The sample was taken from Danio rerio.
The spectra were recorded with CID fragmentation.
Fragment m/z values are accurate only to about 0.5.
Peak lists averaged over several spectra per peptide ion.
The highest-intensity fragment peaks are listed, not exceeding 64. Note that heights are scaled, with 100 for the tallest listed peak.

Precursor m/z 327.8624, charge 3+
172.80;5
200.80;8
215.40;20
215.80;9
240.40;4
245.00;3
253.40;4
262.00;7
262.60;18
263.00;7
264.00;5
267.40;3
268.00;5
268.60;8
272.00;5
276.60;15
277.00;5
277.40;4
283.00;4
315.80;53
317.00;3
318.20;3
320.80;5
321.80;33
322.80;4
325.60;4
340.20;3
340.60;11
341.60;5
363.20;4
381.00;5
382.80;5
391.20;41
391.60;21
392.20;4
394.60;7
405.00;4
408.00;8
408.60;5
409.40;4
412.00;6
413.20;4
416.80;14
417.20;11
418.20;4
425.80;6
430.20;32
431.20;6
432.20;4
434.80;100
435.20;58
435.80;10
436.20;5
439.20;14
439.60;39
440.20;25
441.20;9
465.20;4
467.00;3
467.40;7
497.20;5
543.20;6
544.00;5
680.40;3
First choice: LSTHLPVSK (0.99)
Chemical formula: C44H76N12O13
Share of listed intensity explained: 36%
Residues the ladder does not order: P6-K9
Annotated peaks: [(215.40, "y(4)^2"), (276.60, "b(5)^2"), (321.80, "prec-H2O^3"), (340.60, "y(6)^2"), (391.20, "y(7)^2"), (430.20, "y(4)"), (431.20, "y(4) 13C"), (434.80, "y(8)^2"), (439.20, "b(4)"), (680.40, "y(6)")]